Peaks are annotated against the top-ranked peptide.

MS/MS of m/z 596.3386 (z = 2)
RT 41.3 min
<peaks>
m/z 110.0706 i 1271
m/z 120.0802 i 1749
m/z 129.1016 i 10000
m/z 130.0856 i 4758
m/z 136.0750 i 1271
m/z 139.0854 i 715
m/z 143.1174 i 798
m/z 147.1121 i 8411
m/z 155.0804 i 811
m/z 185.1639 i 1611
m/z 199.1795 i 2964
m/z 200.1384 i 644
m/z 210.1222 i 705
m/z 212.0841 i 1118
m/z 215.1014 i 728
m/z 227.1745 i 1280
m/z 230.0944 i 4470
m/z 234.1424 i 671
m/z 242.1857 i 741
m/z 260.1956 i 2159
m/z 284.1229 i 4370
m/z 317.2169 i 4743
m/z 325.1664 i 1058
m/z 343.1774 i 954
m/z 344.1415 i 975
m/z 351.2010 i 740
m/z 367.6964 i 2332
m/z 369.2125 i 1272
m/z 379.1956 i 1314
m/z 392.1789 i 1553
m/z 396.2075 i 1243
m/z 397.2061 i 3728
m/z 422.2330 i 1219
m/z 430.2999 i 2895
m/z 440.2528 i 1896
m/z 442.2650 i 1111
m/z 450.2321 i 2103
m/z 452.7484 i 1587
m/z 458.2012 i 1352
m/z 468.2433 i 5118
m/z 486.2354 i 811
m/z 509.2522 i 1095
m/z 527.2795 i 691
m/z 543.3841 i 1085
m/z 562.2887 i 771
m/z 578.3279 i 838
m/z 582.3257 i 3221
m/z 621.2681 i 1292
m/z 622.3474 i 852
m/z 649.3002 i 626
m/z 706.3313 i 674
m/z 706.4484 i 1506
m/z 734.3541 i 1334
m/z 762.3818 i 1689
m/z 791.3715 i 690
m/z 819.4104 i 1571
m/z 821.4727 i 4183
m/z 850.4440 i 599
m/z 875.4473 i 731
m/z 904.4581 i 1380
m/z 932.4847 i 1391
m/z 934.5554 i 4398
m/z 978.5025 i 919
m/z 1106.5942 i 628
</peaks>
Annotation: none
Possible sequences: no confident match

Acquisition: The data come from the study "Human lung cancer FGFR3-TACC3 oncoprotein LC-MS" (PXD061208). Sample: Homo sapiens. Sample conditions: strain: A549; material: cell lysate immunoprecipitate; genotype: FGFR3 overexpression; extract: anti-FLAG immunoprecipitation. Digestion of the proteins employed trypsin. Instrument: Orbitrap Exploris 480 (fragmentation by HCD).